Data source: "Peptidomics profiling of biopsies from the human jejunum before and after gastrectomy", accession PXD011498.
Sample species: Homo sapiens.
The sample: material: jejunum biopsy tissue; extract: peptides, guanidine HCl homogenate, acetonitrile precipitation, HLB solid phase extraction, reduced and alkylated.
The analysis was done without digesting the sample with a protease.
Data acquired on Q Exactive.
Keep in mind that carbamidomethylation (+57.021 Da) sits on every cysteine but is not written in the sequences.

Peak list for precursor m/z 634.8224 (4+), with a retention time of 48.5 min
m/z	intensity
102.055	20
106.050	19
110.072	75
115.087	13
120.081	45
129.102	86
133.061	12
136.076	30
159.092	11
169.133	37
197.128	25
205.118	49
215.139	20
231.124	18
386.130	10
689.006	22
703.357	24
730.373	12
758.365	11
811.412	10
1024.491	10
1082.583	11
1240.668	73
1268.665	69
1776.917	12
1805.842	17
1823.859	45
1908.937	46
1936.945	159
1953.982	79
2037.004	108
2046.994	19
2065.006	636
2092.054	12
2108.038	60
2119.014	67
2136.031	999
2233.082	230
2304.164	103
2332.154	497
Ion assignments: 2136.031 (b18), 2065.006 (b17), 2332.154 (b20), 2233.082 (b19), 1936.945 (b16), 2037.004 (a17), 2304.164 (a20), 110.072 (immonium H), 2119.014 (b18-NH3), 2108.038 (a18), 205.118 (y2), 1908.937 (a16), 120.081 (immonium F), 1823.859 (b15), 169.133 (internal-PV-CO), 197.128 (internal-PV), 689.006 (b17(3+)), 2046.994 (b17-H2O), 106.050 (y1), 1805.842 (b15-H2O), 1024.491 (b17-NH3(2+))
Interpretation: [+42.0106]-MDFSRRSFHRSLSSSLQAPVVS
Posterior probability: 90%
Modifications: acetylation on the N-terminus
Molecular formula: C109H174N34O34S
Mass error: -1.9 ppm
Matched intensity: 86%
Bond coverage: 7 of 21
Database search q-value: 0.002
Protein: Keratin, type I cytoskeletal 20 (KRT20, P35900)
Measured neutral mass: 2535.260 Da
Stretches of unproven order: M1-S15